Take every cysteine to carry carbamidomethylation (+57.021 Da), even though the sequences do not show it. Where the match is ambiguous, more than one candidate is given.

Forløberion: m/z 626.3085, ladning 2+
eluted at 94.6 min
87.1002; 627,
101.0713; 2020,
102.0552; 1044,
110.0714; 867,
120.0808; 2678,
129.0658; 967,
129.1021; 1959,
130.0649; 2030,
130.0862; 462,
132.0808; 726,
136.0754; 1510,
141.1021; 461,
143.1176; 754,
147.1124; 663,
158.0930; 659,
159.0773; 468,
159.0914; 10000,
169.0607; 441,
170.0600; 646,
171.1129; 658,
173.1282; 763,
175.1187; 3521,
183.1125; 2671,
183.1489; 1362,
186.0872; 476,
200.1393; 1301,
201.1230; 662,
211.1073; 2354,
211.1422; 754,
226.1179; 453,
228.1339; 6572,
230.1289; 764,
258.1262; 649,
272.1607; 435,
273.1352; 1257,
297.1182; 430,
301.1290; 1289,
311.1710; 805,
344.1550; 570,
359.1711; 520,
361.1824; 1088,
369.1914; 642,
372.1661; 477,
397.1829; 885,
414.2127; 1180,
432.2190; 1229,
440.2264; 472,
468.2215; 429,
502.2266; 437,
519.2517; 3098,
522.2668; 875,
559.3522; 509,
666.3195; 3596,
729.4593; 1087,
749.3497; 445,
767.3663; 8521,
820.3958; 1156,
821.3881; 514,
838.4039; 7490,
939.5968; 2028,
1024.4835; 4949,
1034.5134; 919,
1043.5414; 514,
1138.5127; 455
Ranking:
* LNWATFSAGER (confident)
Elemental formula: C56H82N16O17 | Calculated mass: 1250.6044 Da | Share of listed intensity explained: 70% | Bond coverage: 8 of 10 | Neutral mass: 1250.602 Da | Order not fixed by the main ion series: L1-N2, G9-E10
Explained peaks: y1+ 175.1187 | y3+ 361.1824 | y4+ 432.2190 | y5+ 519.2517 | y6+ 666.3195 | y7+ 767.3663 | y8+ 838.4039 | y9+ 1024.4835 | b2+ 228.1339 | b3+ 414.2127 | b7+ 820.3958 | y1-NH3+ 158.0930 | y3-NH3+ 344.1550 | y5-NH3+ 502.2266 | y7-H2O+ 749.3497 | b2-NH3+ 211.1073 | b3-NH3+ 397.1829 | b4-NH3+ 468.2215 | a2+ 200.1393 | internal AG-CO 101.0713 | internal AG 129.0658 | internal SA 159.0773 | internal NW-CO 273.1352 | internal NW 301.1290 | internal WAT 359.1711 | internal NWA 372.1661 | imm E 102.0552 | imm F 120.0808 | imm W 159.0914

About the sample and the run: Organism: Glycine max. Experimental condition: material: leaf; setting: growth chamber, vermiculite; time: 28 days after planting. Peptides were produced with trypsin as the protease. These spectra were measured on Q Exactive HF.